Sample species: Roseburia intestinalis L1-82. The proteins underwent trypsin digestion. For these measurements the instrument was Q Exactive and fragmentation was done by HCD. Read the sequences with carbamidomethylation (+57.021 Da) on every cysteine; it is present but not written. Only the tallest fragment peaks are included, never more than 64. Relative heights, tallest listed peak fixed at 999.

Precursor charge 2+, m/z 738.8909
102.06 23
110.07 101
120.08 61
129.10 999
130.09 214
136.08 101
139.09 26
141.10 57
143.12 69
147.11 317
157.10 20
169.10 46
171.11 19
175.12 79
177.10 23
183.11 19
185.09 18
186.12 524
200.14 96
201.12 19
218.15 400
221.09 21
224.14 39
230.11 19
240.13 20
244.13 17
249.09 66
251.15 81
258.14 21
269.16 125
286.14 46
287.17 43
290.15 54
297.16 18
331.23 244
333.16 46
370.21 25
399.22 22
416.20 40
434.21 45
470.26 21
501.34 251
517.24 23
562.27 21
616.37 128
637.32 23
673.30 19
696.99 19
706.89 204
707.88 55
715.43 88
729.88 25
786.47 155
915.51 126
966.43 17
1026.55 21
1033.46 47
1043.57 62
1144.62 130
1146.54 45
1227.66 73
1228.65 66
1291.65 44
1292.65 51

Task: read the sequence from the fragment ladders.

With a charge of 2+, the precursor at m/z 738.8909 amounts to 1475.767 Da as a neutral molecule.

y ladder from the C-terminus, baseline water + proton = 19.018:
y1 147.11: +128.09 = K
y2 218.15: +71.04 = A
y3 331.23: +113.08 = L/I
y5 501.34: +170.11 = a gap (could be A + V, or G + L/I, in either order)
y6 616.37: +115.03 = D
y7 715.43: +99.06 = V
y8 786.47: +71.04 = A
y9 915.51: +129.04 = E
y10 1043.57: +128.06 = Q
y11 1144.62: +101.05 = T
y12 1291.65: +147.03 = M(+15.99)
What remains between the final y ion and the whole peptide (MH+)? 185.12 = a gap (could be G + K, in either order)

b series from the N-terminal end, starting value H+ (1.007):
b2 186.12: +185.11 = a gap (could be G + K, in either order)
b3 333.16: +147.04 = M(+15.99)
b4 434.21: +101.05 = T
b5 562.27: +128.06 = Q
b(n) 1033.46: +471.19 = a gap, left open
b(n) 1146.54: +113.08 = L/I
Spacing between the final b ion and MH+ minus water: 312.22 = a gap, left open

Across the two ladders, b 1033.46 to the complement of y 501.34: 57.02 = G

These steps get as far as [gap 185.11]M[Oxidation]TQEAVDGLLAK, leaving the gaps open. L stands for leucine or isoleucine, which have the same mass.

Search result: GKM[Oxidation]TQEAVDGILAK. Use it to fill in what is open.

GK accounts for the 185.11 gap (calc. 185.116).
The whole peptide comes to 1475.765 Da, against 1475.767 measured.

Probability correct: 0.99
Matched peaks:
- 102.06: imm(E)
- 129.10: y1-H2O
- 130.09: y1-NH3
- 143.12: AV-CO internal
- 147.11: y1
- 169.10: b2-NH3
- 171.11: AV internal
- 186.12: b2
- 200.14: y2-H2O
- 201.12: y2-NH3
- 218.15: y2
- 221.09: M[Oxidation]T-CO internal
- 230.11: TQ internal
- 249.09: M[Oxidation]T internal
- 269.16: b3-CH4SO
- 286.14: AVD internal
- 331.23: y3
- 333.16: b3
- 370.21: b4-CH4SO
- 399.22: DGIL internal
- 416.20: b4-H2O
- 434.21: b4
- 501.34: y5
- 517.24: b10 2+
- 562.27: b5
- 616.37: y6
- 637.32: y12-H2O 2+
- 673.30: b6-H2O
- 706.89: precursor-CH4SO 2+
- 715.43: y7
- 729.88: precursor-H2O 2+
- 786.47: y8
- 915.51: y9
- 1026.55: y10-NH3
- 1033.46: b10
- 1043.57: y10
- 1144.62: y11
- 1146.54: b11
- 1227.66: y12-CH4SO
- 1291.65: y12
- 1292.65: y12 M+1